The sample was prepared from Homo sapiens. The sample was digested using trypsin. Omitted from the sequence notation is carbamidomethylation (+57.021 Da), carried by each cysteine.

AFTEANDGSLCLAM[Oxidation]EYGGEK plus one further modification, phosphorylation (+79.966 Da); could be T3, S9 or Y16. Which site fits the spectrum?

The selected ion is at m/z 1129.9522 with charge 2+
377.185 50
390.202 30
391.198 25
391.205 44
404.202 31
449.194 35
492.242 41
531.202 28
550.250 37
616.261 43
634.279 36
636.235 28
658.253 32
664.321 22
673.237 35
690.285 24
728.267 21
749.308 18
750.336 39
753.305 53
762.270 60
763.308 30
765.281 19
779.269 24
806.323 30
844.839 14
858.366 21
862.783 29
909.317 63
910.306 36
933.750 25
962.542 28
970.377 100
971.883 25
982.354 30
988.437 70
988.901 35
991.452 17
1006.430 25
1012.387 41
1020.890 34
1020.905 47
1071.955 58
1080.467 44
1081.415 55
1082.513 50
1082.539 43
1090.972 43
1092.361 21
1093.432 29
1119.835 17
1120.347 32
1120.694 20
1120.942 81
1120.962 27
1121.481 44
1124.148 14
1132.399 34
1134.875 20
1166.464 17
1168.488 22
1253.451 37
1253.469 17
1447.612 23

The peptide is AFTEANDGSLCLAM[Oxidation]EY[Phospho]GGEK, with the modification on Y16. Placement on Y16 fits y6 at 762.270, y7 at 909.317 and y10 at 1253.451; placement on S9 does not. The assignment to Y16 agrees with y6 at 762.270, y7 at 909.317 and y17(2+) at 970.377, while the assignment to T3 does not.

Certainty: confident, 99%
Fragment annotation: 390.202 [y4]; 449.194 [b4]; 616.261 [b6-H2O]; 634.279 [b6]; 749.308 [b7]; 762.270 [y6]; 806.323 [b8]; 909.317 [y7]; 970.377 [y17(2+)]; 988.437 [b10-H2O]; 988.901 [y18-CH4SO(2+)]; 1006.430 [b10]; 1012.387 [y18-NH3(2+)]; 1020.905 [y18(2+)]; 1093.432 [y9]; 1120.942 [parent-H2O(2+)]; 1166.464 [b11]; 1253.451 [y10]